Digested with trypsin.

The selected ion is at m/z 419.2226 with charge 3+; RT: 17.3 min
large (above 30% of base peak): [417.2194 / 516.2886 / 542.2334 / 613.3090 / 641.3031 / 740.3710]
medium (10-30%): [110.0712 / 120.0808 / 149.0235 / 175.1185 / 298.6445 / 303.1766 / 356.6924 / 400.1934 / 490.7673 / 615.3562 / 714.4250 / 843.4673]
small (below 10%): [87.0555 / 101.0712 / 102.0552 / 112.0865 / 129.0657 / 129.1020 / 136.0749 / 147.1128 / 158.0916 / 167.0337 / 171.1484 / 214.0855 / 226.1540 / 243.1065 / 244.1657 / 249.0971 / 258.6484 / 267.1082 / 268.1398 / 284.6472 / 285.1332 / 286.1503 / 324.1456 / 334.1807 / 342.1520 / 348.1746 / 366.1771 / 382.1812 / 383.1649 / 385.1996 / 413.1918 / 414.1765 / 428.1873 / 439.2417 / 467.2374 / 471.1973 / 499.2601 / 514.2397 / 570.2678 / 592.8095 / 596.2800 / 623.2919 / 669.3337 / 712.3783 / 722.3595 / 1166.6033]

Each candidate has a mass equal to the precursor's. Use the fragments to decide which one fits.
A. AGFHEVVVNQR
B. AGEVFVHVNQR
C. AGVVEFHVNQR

A, namely AGFHEVVVNQR. b and y ions matched to peaks: 15 for A, 8 for B and 8 for C.

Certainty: 99%
Fragment assignments:
175.1185  y1
303.1766  y2
417.2194  y3
516.2886  y4
258.6484  y4²⁺
615.3562  y5
714.4250  y6
843.4673  y7
490.7673  y8²⁺
592.8095  y10²⁺
129.0657  b2
413.1918  b4
542.2334  b5
641.3031  b6
740.3710  b7
158.0916  y1-NH3
286.1503  y2-NH3
400.1934  y3-NH3
499.2601  y4-NH3
1166.6033  y10-H2O
623.2919  b6-H2O
722.3595  b7-H2O
101.0712  a2
385.1996  a4
514.2397  a5
613.3090  a6
712.3783  a7
243.1065  internal NQ
249.0971  internal HE-H2O
267.1082  internal HE
285.1332  internal FH
366.1771  internal HEV
414.1765  internal FHE
471.1973  internal GFHE
87.0555  Imm-N
102.0552  Imm-E
110.0712  Imm-H
112.0865  Imm-R-NH3
120.0808  Imm-F